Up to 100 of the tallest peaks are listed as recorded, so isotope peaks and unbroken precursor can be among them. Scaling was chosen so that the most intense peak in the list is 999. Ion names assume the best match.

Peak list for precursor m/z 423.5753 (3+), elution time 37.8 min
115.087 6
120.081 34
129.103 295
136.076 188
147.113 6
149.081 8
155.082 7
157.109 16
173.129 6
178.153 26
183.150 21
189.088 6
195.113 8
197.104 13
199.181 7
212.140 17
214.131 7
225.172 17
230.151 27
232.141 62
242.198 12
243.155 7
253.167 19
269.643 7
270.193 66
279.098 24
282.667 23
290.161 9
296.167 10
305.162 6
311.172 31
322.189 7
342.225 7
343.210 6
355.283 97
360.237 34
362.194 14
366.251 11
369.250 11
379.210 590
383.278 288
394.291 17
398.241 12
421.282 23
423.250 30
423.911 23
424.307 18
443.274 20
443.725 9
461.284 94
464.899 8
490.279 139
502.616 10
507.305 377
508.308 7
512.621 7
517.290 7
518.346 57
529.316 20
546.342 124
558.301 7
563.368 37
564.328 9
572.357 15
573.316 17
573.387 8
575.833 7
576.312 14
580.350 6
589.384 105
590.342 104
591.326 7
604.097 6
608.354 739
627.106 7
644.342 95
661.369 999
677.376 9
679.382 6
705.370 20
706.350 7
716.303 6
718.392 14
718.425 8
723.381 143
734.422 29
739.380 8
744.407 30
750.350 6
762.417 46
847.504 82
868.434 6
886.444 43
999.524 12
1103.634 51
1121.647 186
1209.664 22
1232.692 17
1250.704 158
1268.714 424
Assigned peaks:
322.189: y2 +RF
379.210: y3 +G
507.305: y4 +K
608.354: y5 +T
723.381: y6 +D
362.194: y6++
886.444: y7 +Y
443.725: y7++
999.524: y8 +I
270.193: b2 +RL
383.278: b3 +I
546.342: b4 +Y
661.369: b5 +D
762.417: b6 +T
1103.634: b9 +KGR
305.162: y2-NH3
490.279: y4-NH3
590.342: y5-H2O
591.326: y5-NH3
296.167: y5-NH3++
705.370: y6-H2O
706.350: y6-NH3
868.434: y7-H2O
253.167: b2-NH3
366.251: b3-NH3
529.316: b4-NH3
644.342: b5-NH3
744.407: b6-H2O
242.198: a2
355.283: a3
518.346: a4
734.422: a6
1268.714: parent
212.140: internal-TK-H2O
214.131: internal-GR
230.151: internal-TK
279.098: internal-YD
342.225: internal-KGR
443.274: internal-TKGR
120.081: Imm-F
136.076: Imm-Y
508.308: y4 M+1
Suggested sequence: RLIYDTKGRF
Confidence: 99%
Molecular formula: C58H93N17O15
Error: +0.3 ppm
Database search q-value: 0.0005
Protein match: Small ribosomal subunit protein eS4, X isoform (RPS4X, P62701)
Residues: 100-109
Order taken from the database: R1-L2

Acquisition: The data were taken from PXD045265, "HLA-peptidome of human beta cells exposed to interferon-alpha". The sample originates from Homo sapiens. The sample: strain: ECN90 beta-cell line; material: pancreatic beta cells; treatment: interferon-alpha; fraction: even HPLC fractions pool. The peptides went into the measurement without being digested by a protease. The mass spectrometer used for acquisition was Q Exactive HF.